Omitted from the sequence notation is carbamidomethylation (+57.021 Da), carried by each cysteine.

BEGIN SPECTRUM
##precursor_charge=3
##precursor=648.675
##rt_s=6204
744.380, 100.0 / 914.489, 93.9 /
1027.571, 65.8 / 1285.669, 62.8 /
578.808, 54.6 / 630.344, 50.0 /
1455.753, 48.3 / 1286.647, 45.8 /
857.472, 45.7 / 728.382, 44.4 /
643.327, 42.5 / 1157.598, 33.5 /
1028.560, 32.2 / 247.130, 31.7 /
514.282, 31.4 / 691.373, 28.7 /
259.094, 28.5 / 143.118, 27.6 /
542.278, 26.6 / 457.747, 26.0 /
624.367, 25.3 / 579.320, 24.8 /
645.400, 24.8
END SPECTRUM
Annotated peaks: 247.130 y2 +LD, 630.344 b5, 744.380 b6 +N, 857.472 b7 +L, 914.489 b8 +G, 457.747 b8(2+), 1027.571 b9 +L, 514.282 b9(2+), 578.808 b10(2+) +E, 1285.669 b11 +E, 643.327 b11(2+), 1455.753 b13 +LG, 728.382 b13(2+), 259.094 internal EE
Proposed peptide: RPFTQNLGLEELGIELD
Probability correct: 0.99
Modifications: none | Elemental formula: C86H138N22O29 | Calculated monoisotopic mass: 1943.0000 Da | Share of listed intensity explained: 73% | Backbone bonds with an ion: 9 of 16 | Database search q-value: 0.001 | Protein: Dihydrolipoyl dehydrogenase, mitochondrial (Dld, Q6P6R2) | Position in protein: 316-332 | Cleavage: one end was not made by the enzyme | Order not fixed by the main ion series: R1-Q5, L12-G13, I14-E15, L16-D17

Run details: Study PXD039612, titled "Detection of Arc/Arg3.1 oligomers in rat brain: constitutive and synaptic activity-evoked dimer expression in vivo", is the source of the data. The specimen is from Rattus norvegicus. Enzyme: trypsin. MS2 spectra: HCD, acquired on Orbitrap Exploris 480.